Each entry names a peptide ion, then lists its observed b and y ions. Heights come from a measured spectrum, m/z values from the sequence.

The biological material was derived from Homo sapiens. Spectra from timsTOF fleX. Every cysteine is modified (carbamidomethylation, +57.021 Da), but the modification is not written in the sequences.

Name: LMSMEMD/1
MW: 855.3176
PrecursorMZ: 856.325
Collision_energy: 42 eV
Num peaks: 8
332.164 61 b3+
394.128 100 y3+
463.204 50 b4+
525.168 73 y4+
592.247 25 b5+
612.200 74 y5+
723.287 71 b6+
743.241 66 y6+

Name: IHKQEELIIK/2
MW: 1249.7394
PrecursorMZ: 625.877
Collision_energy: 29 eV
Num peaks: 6
251.150 38 b2+
373.281 51 y3+
765.389 23 b6+
872.509 42 y7+
878.473 10 b7+
1000.604 100 y8+

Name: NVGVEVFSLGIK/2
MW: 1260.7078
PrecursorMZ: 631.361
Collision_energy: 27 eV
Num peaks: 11
271.140 100 b3+
317.218 38 y3+
370.208 43 b4+
499.251 29 b5+
517.334 40 y5+
664.403 39 y6+
745.388 57 b7+
763.471 45 y7+
892.514 65 y8+
991.582 41 y9+
1048.604 77 y10+

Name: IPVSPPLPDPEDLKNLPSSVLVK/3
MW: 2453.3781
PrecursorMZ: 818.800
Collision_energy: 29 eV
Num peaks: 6
397.245 100 b4+
599.382 75 y11++
704.434 74 b7+
729.451 20 y7+
842.535 28 y8+
956.578 33 y9+

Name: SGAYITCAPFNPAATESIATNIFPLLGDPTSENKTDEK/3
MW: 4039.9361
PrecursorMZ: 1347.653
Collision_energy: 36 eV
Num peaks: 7
593.293 69 b6+
824.361 72 b8+
1148.543 25 y10+
1182.525 67 b11+
1346.172 57 y25++
1350.615 100 b13+
1433.675 60 y13+

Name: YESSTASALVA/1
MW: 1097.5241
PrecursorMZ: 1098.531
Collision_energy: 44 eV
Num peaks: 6
531.314 28 y6+
639.262 34 b6+
726.294 34 b7+
797.331 77 b8+
910.415 82 b9+
1009.484 100 b10+

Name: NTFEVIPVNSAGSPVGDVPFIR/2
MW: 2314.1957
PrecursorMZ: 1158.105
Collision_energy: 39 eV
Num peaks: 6
532.324 100 y4+
591.277 42 b5+
704.361 57 b6+
999.562 51 y9+
1101.557 48 b10+
1415.728 10 y14+

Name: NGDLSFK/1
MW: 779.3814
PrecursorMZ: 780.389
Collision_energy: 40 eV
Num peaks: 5
381.213 100 y3+
400.183 89 b4+
487.215 72 b5+
494.297 63 y4+
609.324 57 y5+

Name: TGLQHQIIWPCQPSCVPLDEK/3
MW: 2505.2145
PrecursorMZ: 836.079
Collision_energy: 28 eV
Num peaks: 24
391.182 36 y3+
522.755 36 y9++
539.296 51 b9++
586.784 68 y10++
587.822 29 b10++
601.319 41 y5+
665.337 13 b6+
700.388 16 y6+
715.326 100 y12++
731.867 45 b12++
778.421 53 b7+
780.393 31 b13++
808.366 28 y13++
860.418 17 y7+
864.908 17 y14++
891.505 17 b8+
947.450 14 y8+
953.459 28 b16++
1044.503 27 y9+
1077.584 53 b9+
1172.562 29 y10+
1334.667 9 b11+
1429.645 11 y12+
1462.726 25 b12+